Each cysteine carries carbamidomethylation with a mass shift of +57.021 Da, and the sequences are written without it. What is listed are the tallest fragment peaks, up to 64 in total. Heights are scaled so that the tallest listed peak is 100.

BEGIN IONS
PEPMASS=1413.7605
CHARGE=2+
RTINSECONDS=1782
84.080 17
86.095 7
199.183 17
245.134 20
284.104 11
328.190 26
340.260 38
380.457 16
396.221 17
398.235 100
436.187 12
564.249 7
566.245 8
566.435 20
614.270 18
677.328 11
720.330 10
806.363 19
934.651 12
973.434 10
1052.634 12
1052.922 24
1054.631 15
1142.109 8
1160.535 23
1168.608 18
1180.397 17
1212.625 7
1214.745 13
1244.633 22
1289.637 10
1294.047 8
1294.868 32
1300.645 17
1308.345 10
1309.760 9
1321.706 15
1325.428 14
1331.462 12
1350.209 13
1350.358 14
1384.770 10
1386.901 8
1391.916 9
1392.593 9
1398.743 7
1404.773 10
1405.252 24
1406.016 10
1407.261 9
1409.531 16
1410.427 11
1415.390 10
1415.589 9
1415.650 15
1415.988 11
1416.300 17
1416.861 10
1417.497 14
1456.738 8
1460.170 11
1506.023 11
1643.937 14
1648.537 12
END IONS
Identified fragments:
- 436.19: y3 +CEK
- 564.25: y4 +Q
- 677.33: y5 +I
- 806.36: y6 +E
- 1289.64: y10
- 340.26: b3 +LLL
- 566.44: b5 +LL
- 1052.63: b9
- 1309.76: b11 +KE
- 199.18: a2
- 1404.77: precursor-H2O^2+
- 1405.25: precursor-NH3^2+
- 84.08: imm(K-NH3)
- 86.10: imm(L/I)
First choice: LLLLLQDKDKEVEELLQEIQCEK, probability 90%
Mods: only the fixed ones
Molecular formula: C124H212N30O42S
Cleavages seen: 9 of 22
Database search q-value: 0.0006
Protein: Outer dense fiber protein 2 (ODF2, A0A3Q2H439)
Organism: Equus caballus
Measured neutral mass: 2825.506 Da

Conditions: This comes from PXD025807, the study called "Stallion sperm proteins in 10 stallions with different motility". Derived from Equus caballus. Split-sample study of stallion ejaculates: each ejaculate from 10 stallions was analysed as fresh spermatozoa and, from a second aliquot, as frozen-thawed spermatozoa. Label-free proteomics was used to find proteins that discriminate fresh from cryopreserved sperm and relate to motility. The sample: material: spermatozoa; method: reversed-phase UHPLC, positive ESI, Q-TOF, auto MS/MS, label-free. Enzyme: trypsin. The spectra were recorded with CID fragmentation.